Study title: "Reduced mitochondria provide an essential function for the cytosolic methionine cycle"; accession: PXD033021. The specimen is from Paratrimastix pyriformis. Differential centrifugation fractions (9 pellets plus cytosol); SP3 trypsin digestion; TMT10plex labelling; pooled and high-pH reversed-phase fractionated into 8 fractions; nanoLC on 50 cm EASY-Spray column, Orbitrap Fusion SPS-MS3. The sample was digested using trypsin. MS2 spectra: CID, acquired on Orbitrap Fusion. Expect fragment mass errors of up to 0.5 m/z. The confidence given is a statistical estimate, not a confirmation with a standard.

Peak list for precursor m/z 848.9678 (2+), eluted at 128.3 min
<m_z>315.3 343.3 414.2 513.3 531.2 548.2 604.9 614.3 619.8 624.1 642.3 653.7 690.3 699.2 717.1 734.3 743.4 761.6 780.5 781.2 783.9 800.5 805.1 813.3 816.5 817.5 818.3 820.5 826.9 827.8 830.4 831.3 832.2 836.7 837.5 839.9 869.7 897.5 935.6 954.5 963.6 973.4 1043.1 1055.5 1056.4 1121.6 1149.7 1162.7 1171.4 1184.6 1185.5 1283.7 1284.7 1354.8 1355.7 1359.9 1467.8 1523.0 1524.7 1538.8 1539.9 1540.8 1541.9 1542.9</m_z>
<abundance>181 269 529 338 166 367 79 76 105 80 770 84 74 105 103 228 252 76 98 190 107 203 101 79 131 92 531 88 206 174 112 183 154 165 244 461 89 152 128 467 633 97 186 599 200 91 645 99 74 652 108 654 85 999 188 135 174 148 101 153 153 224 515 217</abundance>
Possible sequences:
1) [TMT6plex]-LAVQ[Deamidated]TGYWPLYR: 0.99
Elemental formula: C79[13C]4H122N17[15N]O20
Bond coverage: 10 of 11
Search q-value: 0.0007
Protein match: Pyruvate:ferredoxin oxidoreductase (PAPYR_13313, A0ABQ8U3Y7)
Taxon: Paratrimastix pyriformis
Residues the ladder does not order: P9-L10
Peak labels:
y4: 548.2
y5: 734.3
y6: 897.5
y7: 954.5
y8: 1055.5
y9: 1184.6
y10: 1283.7
y11: 1354.8
b1: 343.3
b2: 414.2
b3: 513.3
b5: 743.4
b6: 800.5
b7: 963.6
b8: 1149.7
b10: 1359.9
b11: 1523.0
a1: 315.3
a4: 614.3
a7: 935.6
a8: 1121.6
b4 or y10²⁺: 642.3
precursor-H2O²⁺: 839.9
y8+i: 1056.4
y9+i: 1185.5
y10+i: 1284.7
y11+i: 1355.7